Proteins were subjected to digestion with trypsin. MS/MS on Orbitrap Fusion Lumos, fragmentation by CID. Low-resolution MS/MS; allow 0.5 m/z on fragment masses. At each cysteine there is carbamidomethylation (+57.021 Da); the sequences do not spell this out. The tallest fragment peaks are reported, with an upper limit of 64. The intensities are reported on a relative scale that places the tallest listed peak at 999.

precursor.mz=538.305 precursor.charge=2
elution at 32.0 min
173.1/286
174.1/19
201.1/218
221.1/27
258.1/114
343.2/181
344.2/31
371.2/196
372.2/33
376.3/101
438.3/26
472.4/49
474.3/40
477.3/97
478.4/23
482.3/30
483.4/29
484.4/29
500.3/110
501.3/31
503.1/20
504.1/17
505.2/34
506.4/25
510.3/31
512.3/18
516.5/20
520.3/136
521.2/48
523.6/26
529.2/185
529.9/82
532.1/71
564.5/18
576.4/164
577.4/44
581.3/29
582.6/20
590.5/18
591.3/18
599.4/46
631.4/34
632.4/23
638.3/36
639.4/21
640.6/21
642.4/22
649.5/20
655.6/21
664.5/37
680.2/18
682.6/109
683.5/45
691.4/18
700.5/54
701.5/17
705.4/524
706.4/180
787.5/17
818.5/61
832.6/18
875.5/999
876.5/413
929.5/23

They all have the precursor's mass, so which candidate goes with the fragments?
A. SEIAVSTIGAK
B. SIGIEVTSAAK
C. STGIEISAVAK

The answer is SIGIEVTSAAK, option B. b and y ions that find a matching peak: 3 for A, 15 for B and 1 for C.

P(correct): 99%
Fragment matches: 376.3 = y4+; 477.3 = y5+; 576.4 = y6+; 705.4 = y7+; 818.5 = y8+; 875.5 = y9+; 438.3 = y9++; 201.1 = b2+; 258.1 = b3+; 371.2 = b4+; 500.3 = b5+; 599.4 = b6+; 700.5 = b7+; 787.5 = b8+; 929.5 = b10+; 482.3 = b5-H2O+; 581.3 = b6-H2O+; 173.1 = a2+; 343.2 = a4+; 529.2 = prec-H2O++; 372.2 = b4+ M+1; 478.4 = y5+ M+1; 501.3 = b5+ M+1; 577.4 = y6+ M+1; 701.5 = b7+ M+1; 706.4 = y7+ M+1; 876.5 = y9+ M+1